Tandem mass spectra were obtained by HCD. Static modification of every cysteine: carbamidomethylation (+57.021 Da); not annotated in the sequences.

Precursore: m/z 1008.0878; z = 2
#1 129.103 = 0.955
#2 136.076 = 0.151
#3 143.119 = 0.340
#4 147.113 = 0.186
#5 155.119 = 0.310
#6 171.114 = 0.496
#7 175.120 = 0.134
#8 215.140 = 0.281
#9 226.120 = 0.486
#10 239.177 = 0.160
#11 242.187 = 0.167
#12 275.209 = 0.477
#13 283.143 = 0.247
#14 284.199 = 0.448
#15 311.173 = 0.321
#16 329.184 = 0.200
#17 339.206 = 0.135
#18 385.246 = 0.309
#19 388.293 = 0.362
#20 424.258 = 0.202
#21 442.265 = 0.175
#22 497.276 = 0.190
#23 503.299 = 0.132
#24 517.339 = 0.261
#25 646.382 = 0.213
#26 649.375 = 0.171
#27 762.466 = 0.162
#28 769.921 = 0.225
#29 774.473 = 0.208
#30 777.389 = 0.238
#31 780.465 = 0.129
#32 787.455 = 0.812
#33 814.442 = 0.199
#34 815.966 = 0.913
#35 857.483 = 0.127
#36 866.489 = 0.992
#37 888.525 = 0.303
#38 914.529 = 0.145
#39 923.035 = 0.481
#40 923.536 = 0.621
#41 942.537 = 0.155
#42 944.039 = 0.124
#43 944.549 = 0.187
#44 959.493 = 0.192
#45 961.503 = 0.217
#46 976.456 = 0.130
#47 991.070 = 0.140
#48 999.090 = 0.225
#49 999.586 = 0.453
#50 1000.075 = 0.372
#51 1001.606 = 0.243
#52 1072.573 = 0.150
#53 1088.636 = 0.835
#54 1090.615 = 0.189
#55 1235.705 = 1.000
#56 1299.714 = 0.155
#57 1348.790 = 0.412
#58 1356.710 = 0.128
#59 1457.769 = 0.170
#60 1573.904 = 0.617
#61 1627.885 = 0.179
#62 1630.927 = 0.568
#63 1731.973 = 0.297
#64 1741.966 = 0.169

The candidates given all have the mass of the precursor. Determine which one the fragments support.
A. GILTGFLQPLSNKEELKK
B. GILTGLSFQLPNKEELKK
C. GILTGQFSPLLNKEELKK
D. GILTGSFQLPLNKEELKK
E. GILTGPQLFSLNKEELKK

It is E, GILTGPQLFSLNKEELKK. The counts of b and y ions that match are 21 for A, 20 for B, 21 for C, 21 for D and 25 for E.

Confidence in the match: near certain, 99%
Fragment ions: {"1235.705": "y10", "866.489": "y15(2+)", "129.103": "y1-18", "815.966": "y14(2+)", "1088.636": "y9", "787.455": "y13(2+)", "923.536": "y16(2+) 13C", "1573.904": "y13", "1630.927": "y14", "171.114": "b2", "226.120": "PQ internal", "923.035": "y16(2+)", "275.209": "y2", "284.199": "b3", "1348.790": "y11", "388.293": "y3", "143.119": "a2", "385.246": "b4", "888.525": "y7", "1731.973": "y15", "215.140": "LT internal", "517.339": "y4", "283.143": "GPQ internal", "1001.606": "y8", "646.382": "y5", "774.473": "y6", "424.258": "b5-18", "814.442": "b15(2+)", "147.113": "y1", "1627.885": "b15", "442.265": "b5", "649.375": "b7-18", "242.187": "LK internal", "339.206": "PQL internal", "780.465": "b8", "857.483": "y15-18(2+)"}